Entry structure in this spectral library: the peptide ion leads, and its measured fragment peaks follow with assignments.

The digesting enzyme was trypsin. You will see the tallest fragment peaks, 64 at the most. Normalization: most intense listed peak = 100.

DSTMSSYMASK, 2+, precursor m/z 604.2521
(102.053;7)
(104.053;14) [immonium M]
(110.071;31)
(120.078;12)
(129.099;53)
(130.067;18)
(136.075;22) [immonium Y]
(147.110;26) [y1]
(157.088;33)
(159.090;7)
(166.062;5)
(171.093;13)
(175.092;39)
(183.126;6)
(185.085;18)
(187.105;10)
(199.157;14)
(201.121;6)
(203.076;12)
(205.101;19)
(217.098;7)
(223.124;13)
(227.149;9)
(234.144;18) [y2]
(240.112;17)
(242.123;7)
(244.132;7)
(246.175;11)
(251.133;12)
(253.152;5)
(258.123;10)
(268.096;19)
(277.133;5)
(285.198;8)
(286.104;47) [b3-H2O]
(305.177;23) [y3]
(314.171;7)
(320.130;8)
(338.136;6) [int. SSY]
(341.183;15)
(347.230;6)
(359.196;10)
(436.224;15) [y4]
(440.252;10)
(458.259;5)
(469.171;5) [int. MSSY]
(570.335;6)
(586.311;12)
(599.285;14) [y5]
(686.317;26) [y6]
(736.376;7)
(754.377;11)
(773.349;100) [y7]
(861.440;5)
(904.389;44) [y8]
(910.514;22)
(944.381;12)
(987.423;13) [y9-H2O]
(1005.439;17) [y9]
(1163.492;9)
(1188.554;6)
(1557.773;45)
(1567.735;6)
(1694.829;6)
Confidence in the match: 99%

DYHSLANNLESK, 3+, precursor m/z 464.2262
(110.071;46) [immonium H]
(120.080;17)
(129.101;90) [y1-H2O]
(130.084;32) [y1-NH3]
(136.076;60) [immonium Y]
(141.069;37)
(147.113;65) [y1]
(156.097;7)
(158.092;11)
(169.061;32)
(173.130;7) [int. SL-CO]
(177.102;8)
(183.130;9)
(186.090;43)
(193.097;21)
(201.121;13) [int. SL]
(203.103;9)
(216.135;12) [y2-H2O]
(225.098;14) [int. HS]
(234.143;73) [y2]
(251.102;12) [a2]
(278.636;10)
(280.130;7)
(283.112;17)
(284.077;9)
(285.637;7)
(286.139;21)
(292.166;10)
(298.141;9)
(301.115;32)
(310.176;67)
(330.162;9)
(345.177;62) [y3-H2O]
(351.175;27)
(363.187;25) [y3]
(369.178;37)
(398.147;13) [b3-H2O]
(405.211;6)
(416.156;35) [b3]
(455.260;7)
(457.248;14)
(459.148;14)
(476.271;22) [y4]
(485.178;34) [b4-H2O]
(503.188;40) [b4]
(511.291;10)
(514.266;100)
(573.288;12) [y5-NH3]
(588.279;38) [a5]
(588.281;13)
(590.314;16) [y5]
(598.263;41) [b5-H2O]
(598.397;10)
(616.266;20) [b5]
(627.351;35)
(670.300;14)
(687.317;39)
(704.356;11) [y6]
(707.326;10)
(742.375;52)
(801.345;8) [b7]
(856.420;21)
(898.374;8) [b8-NH3]
(915.392;7) [b8]
Confidence in the match: 99%

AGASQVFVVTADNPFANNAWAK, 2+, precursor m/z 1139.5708
(120.081;12) [immonium F]
(129.095;31)
(147.113;11) [y1]
(159.085;9)
(174.159;18)
(200.116;14)
(216.098;22) [int. SQ]
(218.150;11) [y2]
(228.134;9) [int. QV]
(269.130;14)
(271.143;9)
(287.140;19) [b4]
(299.168;9)
(315.166;12) [int. SQV]
(326.145;12)
(386.202;9) [int. ASQV]
(397.177;16)
(404.230;16) [y3]
(415.192;29) [b5]
(425.214;11)
(443.223;11)
(451.231;9)
(469.242;23)
(475.268;13) [y4]
(479.225;13)
(486.272;16)
(496.248;23) [b6-H2O]
(497.231;12) [b6-NH3]
(514.262;39) [b6]
(544.269;9)
(568.310;11)
(572.277;9) [y5-NH3]
(589.308;21) [y5]
(598.263;9)
(613.335;12)
(615.300;17)
(633.345;12)
(643.318;21) [b7-H2O]
(661.332;41) [b7]
(703.353;33) [y6]
(715.373;10)
(729.338;9)
(732.409;10) [a8]
(742.386;20) [b8-H2O]
(760.401;39) [b8]
(774.390;28) [y7]
(859.472;14) [b9]
(915.422;9)
(921.448;9) [y8]
(986.438;13)
(1001.479;16) [y9-NH3]
(1014.426;11)
(1018.509;83) [y9]
(1075.512;9)
(1115.516;15) [y10-NH3]
(1132.554;46) [y10]
(1247.579;44) [y11]
(1318.616;52) [y12]
(1401.644;13) [y13-H2O]
(1419.667;100) [y13]
(1501.718;11) [y14-NH3]
(1518.734;86) [y14]
(1617.810;40) [y15]
(1764.879;38) [y16]
Confidence in the match: 99%

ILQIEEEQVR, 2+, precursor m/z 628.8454
(103.128;6)
(110.070;11)
(116.069;2)
(120.080;17)
(129.101;100)
(136.076;10)
(141.092;3)
(147.109;14)
(156.143;17)
(159.087;3)
(169.123;8)
(171.112;10)
(174.158;27)
(175.117;13) [y1]
(183.137;3)
(185.141;5)
(187.090;3)
(197.130;13)
(199.173;28)
(201.126;4)
(201.137;21)
(215.135;5)
(227.164;14)
(231.099;2)
(242.160;21)
(253.166;3)
(256.171;4)
(259.094;5)
(272.159;3)
(274.188;4) [y2]
(285.204;4)
(300.133;2)
(327.209;10)
(355.234;13) [b3]
(402.237;7)
(430.269;6)
(482.239;2)
(531.288;11) [y4]
(539.303;3)
(557.307;15)
(583.306;4)
(591.277;4)
(593.319;3)
(610.340;7)
(641.338;6)
(660.332;21) [y5]
(672.398;4)
(771.383;6)
(789.375;54) [y6]
(803.355;18)
(811.431;3)
(844.423;5)
(855.429;2)
(868.523;7)
(902.457;66) [y7]
(958.492;3)
(1012.498;21)
(1012.507;26) [y8-H2O]
(1030.516;43) [y8]
(1143.599;7) [y9]
(1237.645;3)
Confidence in the match: 99%

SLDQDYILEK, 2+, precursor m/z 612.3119
(112.071;1)
(116.070;2)
(120.080;8)
(129.100;31)
(130.077;8)
(133.061;4)
(136.075;7) [immonium Y]
(147.111;19) [y1]
(159.092;23)
(171.096;3)
(173.129;100) [a2]
(175.123;6)
(183.121;3)
(187.125;5)
(195.095;1)
(197.129;2)
(201.123;20) [b2]
(201.142;5)
(204.134;2)
(215.138;4)
(219.135;6)
(235.108;1)
(240.130;2)
(244.108;8)
(254.151;2)
(258.145;7) [y2-H2O]
(272.163;4)
(276.156;8) [y2]
(279.098;5) [int. DY]
(285.229;3)
(286.144;5)
(289.174;2)
(342.135;3)
(344.182;3)
(353.217;3)
(359.121;10) [int. DQD]
(389.240;17) [y3]
(392.181;5) [int. DYI]
(449.225;4)
(459.221;6)
(502.312;8)
(505.208;4)
(522.190;11)
(558.269;2)
(594.282;5)
(635.268;6)
(653.314;2)
(665.386;10) [y5]
(667.383;25)
(748.356;3)
(780.414;15) [y6]
(891.447;9) [y7-NH3]
(908.470;10) [y7]
(1005.478;5)
(1023.500;39) [y8]
(1023.535;3)
(1069.535;3)
Confidence in the match: 99%